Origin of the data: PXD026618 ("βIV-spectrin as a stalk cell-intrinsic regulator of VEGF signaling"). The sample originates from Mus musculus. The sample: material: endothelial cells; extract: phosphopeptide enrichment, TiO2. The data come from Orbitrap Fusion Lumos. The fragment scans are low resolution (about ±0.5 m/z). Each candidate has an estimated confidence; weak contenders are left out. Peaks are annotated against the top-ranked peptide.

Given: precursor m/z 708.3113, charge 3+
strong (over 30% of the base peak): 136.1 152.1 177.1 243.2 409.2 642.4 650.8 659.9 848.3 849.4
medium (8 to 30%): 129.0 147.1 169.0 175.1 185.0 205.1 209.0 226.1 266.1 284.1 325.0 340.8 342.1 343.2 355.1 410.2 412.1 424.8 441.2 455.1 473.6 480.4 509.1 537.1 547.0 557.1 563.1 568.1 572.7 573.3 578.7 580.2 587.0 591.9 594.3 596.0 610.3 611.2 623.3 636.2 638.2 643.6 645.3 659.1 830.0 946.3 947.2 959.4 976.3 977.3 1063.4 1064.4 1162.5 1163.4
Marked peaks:
ion	m/z
y1	175.1
a2	177.1
b2	205.1
y6-H3PO4 2+	340.8
y3	409.2
y3 isotope	410.2
b6	580.2
y5-NH3	594.3
y5	611.2
y8-H3PO4	848.3
y8	946.3
y8 isotope	947.2
y10-H3PO4	1063.4
y10-H3PO4 isotope	1064.4
Proposed peptide: GFSSSNPSVVSQPAS[+79.9663]SDPHR, 0.85 / GFSSSNPSVVSQPASS[+79.9663]DPHR, 0.10
Same sequence; the site is what is uncertain.
Mods: phosphorylation on S15
Chemical formula: C85H132N27O35P
Monoisotopic mass: 2121.9117 Da
Precursor mass error: +0.2 ppm
Share of listed intensity explained: 28%
Protein's organism: Mus musculus
Observed mass: 2121.912 Da
Order not fixed by the main ion series: G1-F2, S3-N6, P7-Q12, P13-S15, S16-D17, P18-H19